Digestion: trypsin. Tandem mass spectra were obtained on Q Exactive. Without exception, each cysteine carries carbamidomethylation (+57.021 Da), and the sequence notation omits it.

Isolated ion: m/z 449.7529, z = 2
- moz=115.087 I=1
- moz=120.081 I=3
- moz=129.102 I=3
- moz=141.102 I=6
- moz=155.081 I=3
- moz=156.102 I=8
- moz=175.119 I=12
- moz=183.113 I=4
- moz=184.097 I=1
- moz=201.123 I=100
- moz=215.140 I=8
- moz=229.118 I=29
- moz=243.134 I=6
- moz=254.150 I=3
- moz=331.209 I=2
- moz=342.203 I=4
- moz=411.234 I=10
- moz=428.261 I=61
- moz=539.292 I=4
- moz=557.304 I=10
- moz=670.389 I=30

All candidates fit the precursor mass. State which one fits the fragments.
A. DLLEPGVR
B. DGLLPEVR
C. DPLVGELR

Choose A, DLLEPGVR.

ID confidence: very high
Annotation: {"175.12": "y1 +R", "331.21": "y3 +GV", "428.26": "y4 +P", "557.30": "y5 +E", "670.39": "y6 +L", "229.12": "b2 +DL", "342.20": "b3 +L", "411.23": "y4-NH3", "539.29": "y5-H2O", "201.12": "a2", "155.08": "PG internal", "215.14": "LE-CO internal", "243.13": "LE internal", "254.15": "PGV internal"}